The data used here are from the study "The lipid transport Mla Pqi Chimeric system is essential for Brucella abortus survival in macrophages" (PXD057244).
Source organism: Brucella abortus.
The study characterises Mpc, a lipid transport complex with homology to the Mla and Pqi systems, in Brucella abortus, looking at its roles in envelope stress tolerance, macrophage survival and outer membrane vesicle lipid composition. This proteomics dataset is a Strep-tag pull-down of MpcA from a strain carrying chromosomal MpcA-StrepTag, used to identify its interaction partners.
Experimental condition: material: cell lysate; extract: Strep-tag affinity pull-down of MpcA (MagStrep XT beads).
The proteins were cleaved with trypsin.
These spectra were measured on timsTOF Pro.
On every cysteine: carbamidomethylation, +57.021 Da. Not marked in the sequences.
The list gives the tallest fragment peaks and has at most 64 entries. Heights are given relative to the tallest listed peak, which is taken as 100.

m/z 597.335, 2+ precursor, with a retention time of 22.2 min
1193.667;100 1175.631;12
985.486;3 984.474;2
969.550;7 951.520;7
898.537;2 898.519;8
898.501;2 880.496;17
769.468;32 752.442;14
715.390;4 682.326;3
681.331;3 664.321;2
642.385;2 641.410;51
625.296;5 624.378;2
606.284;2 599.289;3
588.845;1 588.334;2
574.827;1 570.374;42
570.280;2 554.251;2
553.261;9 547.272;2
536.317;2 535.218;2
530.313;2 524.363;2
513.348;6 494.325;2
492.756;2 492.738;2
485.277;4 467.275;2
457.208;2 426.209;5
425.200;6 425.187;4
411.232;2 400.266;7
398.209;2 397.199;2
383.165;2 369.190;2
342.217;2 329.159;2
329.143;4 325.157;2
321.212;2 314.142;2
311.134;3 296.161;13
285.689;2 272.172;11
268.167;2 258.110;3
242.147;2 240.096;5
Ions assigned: [(240.096, "internal EQ-H2O"), (258.110, "internal EQ"), (268.167, "a3"), (272.172, "y2"), (285.689, "y5 2+"), (296.161, "b3"), (311.134, "internal AEQ-H2O"), (321.212, "y6 2+"), (329.143, "internal AEQ"), (400.266, "y3"), (425.200, "b4"), (485.277, "y9 2+"), (513.348, "y4"), (553.261, "b5"), (570.374, "y5"), (588.334, "precursor-H2O 2+"), (606.284, "b6-H2O"), (624.378, "y6-NH3"), (641.410, "y6"), (752.442, "y7-NH3"), (769.468, "y7"), (880.496, "y8-H2O"), (898.519, "y8"), (969.550, "y9"), (1193.667, "precursor")]
Likeliest peptide: [Gln->pyro-Glu]-QIAEQAGIKPR
ID confidence: near certain
Modifications: cyclisation to pyroglutamate on the N-terminus
Monoisotopic mass: 1192.6564 Da
Explained intensity: 78%
Backbone bonds with an ion: 8 of 10
Precursor neutral mass: 1192.655 Da